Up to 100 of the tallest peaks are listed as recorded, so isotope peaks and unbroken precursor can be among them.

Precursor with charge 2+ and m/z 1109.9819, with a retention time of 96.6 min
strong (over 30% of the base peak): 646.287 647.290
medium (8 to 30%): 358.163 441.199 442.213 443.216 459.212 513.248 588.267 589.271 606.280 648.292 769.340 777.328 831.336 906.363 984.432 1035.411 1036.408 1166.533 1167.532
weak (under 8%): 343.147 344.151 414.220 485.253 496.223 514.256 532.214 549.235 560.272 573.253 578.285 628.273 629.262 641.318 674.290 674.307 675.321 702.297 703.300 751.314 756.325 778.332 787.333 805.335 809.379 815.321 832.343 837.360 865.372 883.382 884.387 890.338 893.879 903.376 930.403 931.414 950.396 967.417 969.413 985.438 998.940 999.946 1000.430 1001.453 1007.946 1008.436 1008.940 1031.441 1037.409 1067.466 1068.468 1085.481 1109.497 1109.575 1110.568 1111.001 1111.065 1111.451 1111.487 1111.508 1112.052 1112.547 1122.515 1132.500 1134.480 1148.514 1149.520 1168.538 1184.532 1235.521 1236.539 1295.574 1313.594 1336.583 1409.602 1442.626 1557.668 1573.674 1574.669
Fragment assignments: 549.235 (y5); 646.287 (y6); 777.328 (y7); 906.363 (y8); 1035.411 (y9); 1134.480 (y10); 1235.521 (y11); 1336.583 (y12); 358.163 (b3); 459.212 (b4); 606.280 (b5); 769.340 (b6); 883.382 (b7); 984.432 (b8); 1085.481 (b9); 1184.532 (b10); 1313.594 (b11); 1442.626 (b12); 1573.674 (b13); 532.214 (y5-NH3); 628.273 (y6-H2O); 629.262 (y6-NH3); 441.199 (b4-H2O); 588.267 (b5-H2O); 865.372 (b7-H2O); 967.417 (b8-NH3); 1067.466 (b9-H2O); 1166.533 (b10-H2O); 1295.574 (b11-H2O); 578.285 (a5); 442.213 (internal PMNV); 513.248 (internal PMNVA); 443.216 (internal PMNV iso1); 514.256 (internal PMNVA iso1); 589.271 (b5-H2O iso1); 647.290 (y6 iso1); 648.292 (y6 iso2); 778.332 (y7 iso1); 884.387 (b7 iso1); 985.438 (b8 iso1); 1036.408 (y9 iso1); 1037.409 (y9 iso2); 1068.468 (b9-H2O iso1); 1167.532 (b10-H2O iso1); 1168.538 (b10-H2O iso2); 1574.669 (b13 iso1)
Hits:
* DIETFYNTTVEEMPMNVAD (prob. 99%)
Modifications: none | From protein: Eukaryotic initiation factor 4A-II (EIF4A2, Q14240) | Location: 387-405 | Measured neutral mass: 2217.949 Da | Termini: one end was not made by the enzyme | Order not shown by the fragments: D1-E3, M15-D19

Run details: The sample derives from Homo sapiens. The sample: material: cerebral cortex; clinical group: Alzheimer disease; extract: sarkosyl-insoluble fraction. Peptides were generated by digestion with trypsin. The peptides were measured on timsTOF Pro.